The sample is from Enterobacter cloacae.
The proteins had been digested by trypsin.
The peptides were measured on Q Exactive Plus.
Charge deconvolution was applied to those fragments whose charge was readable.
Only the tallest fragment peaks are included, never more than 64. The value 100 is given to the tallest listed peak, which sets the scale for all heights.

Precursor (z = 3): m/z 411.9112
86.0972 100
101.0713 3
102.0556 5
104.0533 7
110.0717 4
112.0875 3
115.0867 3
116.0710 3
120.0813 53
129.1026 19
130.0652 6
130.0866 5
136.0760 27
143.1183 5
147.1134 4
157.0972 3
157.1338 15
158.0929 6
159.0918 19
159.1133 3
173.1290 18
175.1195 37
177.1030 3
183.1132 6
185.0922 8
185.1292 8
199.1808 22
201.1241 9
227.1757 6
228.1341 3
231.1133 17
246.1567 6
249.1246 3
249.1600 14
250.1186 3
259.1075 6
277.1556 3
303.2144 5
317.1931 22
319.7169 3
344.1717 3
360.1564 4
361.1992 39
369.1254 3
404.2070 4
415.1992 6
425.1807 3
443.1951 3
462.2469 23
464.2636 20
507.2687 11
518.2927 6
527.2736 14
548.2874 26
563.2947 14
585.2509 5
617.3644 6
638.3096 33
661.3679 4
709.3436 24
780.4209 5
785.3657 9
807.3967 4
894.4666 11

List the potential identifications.
1. LLINYVENKK (99%)

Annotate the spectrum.
immonium L/I	86.10
immonium E	102.06
y1-H2O	129.10
y1-NH3	130.09
immonium Y	136.08
y1	147.11
a2	199.18
b2	227.18
y4	518.29
b5	617.36
y6	780.42
y7	894.47

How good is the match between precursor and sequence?
Theory gives m/z 411.9116; the error is then -0.9 ppm.

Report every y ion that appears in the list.
y1, y4, y6 and y7.